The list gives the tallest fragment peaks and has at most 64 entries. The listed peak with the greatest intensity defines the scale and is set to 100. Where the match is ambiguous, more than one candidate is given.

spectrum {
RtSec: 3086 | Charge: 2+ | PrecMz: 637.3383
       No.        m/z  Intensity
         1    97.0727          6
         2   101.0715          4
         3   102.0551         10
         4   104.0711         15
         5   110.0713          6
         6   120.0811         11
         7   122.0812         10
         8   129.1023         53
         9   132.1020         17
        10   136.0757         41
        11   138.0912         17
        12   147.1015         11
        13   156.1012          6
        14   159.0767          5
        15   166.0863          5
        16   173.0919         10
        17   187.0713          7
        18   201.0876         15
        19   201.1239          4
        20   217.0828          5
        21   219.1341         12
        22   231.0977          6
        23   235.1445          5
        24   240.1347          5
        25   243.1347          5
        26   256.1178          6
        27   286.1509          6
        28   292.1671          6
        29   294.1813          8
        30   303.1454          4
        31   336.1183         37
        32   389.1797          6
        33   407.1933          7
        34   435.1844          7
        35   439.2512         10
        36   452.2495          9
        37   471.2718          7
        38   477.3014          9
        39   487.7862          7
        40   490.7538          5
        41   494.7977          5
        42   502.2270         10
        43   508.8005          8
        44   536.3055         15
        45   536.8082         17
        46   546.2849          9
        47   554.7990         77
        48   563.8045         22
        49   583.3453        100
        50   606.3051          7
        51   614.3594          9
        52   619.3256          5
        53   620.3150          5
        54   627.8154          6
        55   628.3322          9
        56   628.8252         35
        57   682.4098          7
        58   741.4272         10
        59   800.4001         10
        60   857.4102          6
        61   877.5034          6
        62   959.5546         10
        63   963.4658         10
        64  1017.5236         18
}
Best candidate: REREFVYKF
ID confidence: 0.65
Competing matches: none
Neutral mass: 1272.662 Da
Assigned peaks: {"b8++": 554.7990, "imm Y": 136.0757, "precursor-NH3++": 628.8252, "imm F": 120.0811, "b7-NH3": 963.4658, "imm E": 102.0551, "b6-NH3": 800.4001, "precursor-H2O++": 628.3322, "b8-NH3++": 546.2849, "y2": 294.1813, "b2": 286.1509, "y1": 166.0863, "b7++": 490.7538}

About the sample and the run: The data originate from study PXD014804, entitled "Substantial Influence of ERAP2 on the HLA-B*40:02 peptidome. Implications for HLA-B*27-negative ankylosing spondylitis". Organism: Homo sapiens. Experimental condition: strain: HMy2.C1R transfected with HLA-B*40:02; material: B lymphoblastoid cells; extract: HLA class I-bound peptides (W6/32 immunoaffinity, acid elution). Digestion protocol: none (no protease). Spectra from Q Exactive, fragmentation method HCD.